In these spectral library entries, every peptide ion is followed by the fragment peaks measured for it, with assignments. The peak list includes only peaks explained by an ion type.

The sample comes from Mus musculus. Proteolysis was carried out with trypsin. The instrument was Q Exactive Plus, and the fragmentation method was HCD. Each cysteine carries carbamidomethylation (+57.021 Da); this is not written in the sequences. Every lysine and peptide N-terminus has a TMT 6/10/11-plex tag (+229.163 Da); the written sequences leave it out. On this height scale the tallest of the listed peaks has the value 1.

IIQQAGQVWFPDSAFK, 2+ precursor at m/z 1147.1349
120.0806=0.03 (F immonium) | 159.0911=0.05 (W immonium) | 186.0866=0.03 (internal GQ) | 213.0863=0.03 (internal PD) | 230.1693=1.00 (whole tag) |
242.1490=0.03 (internal IQ) | 257.1232=0.07 (internal QQ) | 285.1547=0.02 (internal GQV) | 286.1541=0.02 (internal VW) | 300.1175=0.03 (internal PDS) |
315.2581=0.34 (a1) | 343.2529=0.63 (b1) | 370.2070=0.02 (internal IQQ) | 371.1543=0.02 (internal PDSA) | 376.2741=0.33 (y1) |
385.1817=0.03 (internal QQAG) | 428.3417=0.06 (a2) | 456.3364=0.34 (b2) | 523.3422=0.20 (y2) | 556.4000=0.04 (a3) |
584.3947=0.27 (b3) | 594.3793=0.09 (y3) | 681.4103=0.36 (y4) | 684.4581=0.07 (a4) | 712.4523=0.24 (b4) |
755.4936=0.02 (a5) | 783.4886=0.15 (b5) | 796.4360=0.03 (y5) | 840.5100=0.08 (b6) | 875.4771=0.02 (y6-H2O) |
893.4889=0.41 (y6) | 940.5731=0.06 (a7) | 951.5408=0.02 (b7-NH3) | 968.5680=0.24 (b7) | 1039.6405=0.03 (a8) |
1040.5541=0.12 (y7) | 1067.6357=0.15 (b8) | 1226.6285=0.08 (y8) | 1227.6355=0.11 (y8 isotope) | 1253.7144=0.05 (b9) |
1254.7186=0.07 (b9 isotope) | 1325.7043=0.03 (y9) | 1326.7076=0.04 (y9 isotope) | 1400.7849=0.04 (b10) | 1401.7865=0.07 (b10 isotope)
Conf.: very high, 99%

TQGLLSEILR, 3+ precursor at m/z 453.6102
158.0921=0.07 (y1-NH3) | 175.1185=0.36 (y1) | 230.1694=0.31 (whole tag) | 271.1755=0.13 (y2-NH3) | 288.2026=0.10 (y2) |
312.1545=0.04 (internal LSE-H2O) | 330.1650=0.11 (internal LSE) | 331.2174=0.09 (b1) | 401.2860=0.23 (y3) | 459.2746=0.18 (b2) |
488.3012=0.09 (a3) | 516.2966=1.00 (b3) | 530.3281=0.15 (y4) | 601.3853=0.25 (a4) | 617.3600=0.57 (y5) |
629.3802=0.44 (b4) | 730.4431=0.25 (y6)
Conf.: very high, 99%

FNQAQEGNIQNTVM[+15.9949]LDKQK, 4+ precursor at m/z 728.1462
101.0711=0.18 (Q immonium) | 172.0710=0.12 (internal GN) | 200.1021=0.09 (internal QA) | 216.0971=0.08 (internal NT) | 230.1693=1.00 (whole tag) |
243.1079=0.08 (internal NQ) | 258.1074=0.13 (internal QE) | 376.2742=0.29 (y1) | 377.2375=0.16 (b1) | 431.2983=0.54 (y3++) |
488.8116=0.14 (y4++) | 491.2794=0.30 (b2) | 504.3321=0.11 (y2) | 545.3542=0.19 (y5++) | 586.8714=0.27 (y6-CH4SO++) |
591.3435=0.14 (a3) | 618.8704=0.18 (y6++) | 619.3356=0.61 (b3) | 636.4050=0.24 (y7-CH4SO++) | 662.3798=0.12 (a4) |
668.4050=0.14 (y7++) | 673.3466=0.07 (b4-NH3) | 686.9288=0.14 (y8-CH4SO++) | 690.3736=0.60 (b4) | 718.9270=0.09 (y8++) |
743.9505=0.27 (y9-CH4SO++) | 775.9482=0.21 (y9++) | 790.4377=0.08 (a5) | 807.9791=0.18 (y10-CH4SO++) | 818.4317=0.38 (b5) |
831.4665=0.11 (y10-NH3++) | 839.9775=0.15 (y10++) | 861.5874=0.11 (y3) | 947.4738=0.15 (b6) | 1004.4965=0.10 (b7) |
1118.5391=0.28 (b8)
Conf.: very high, 99%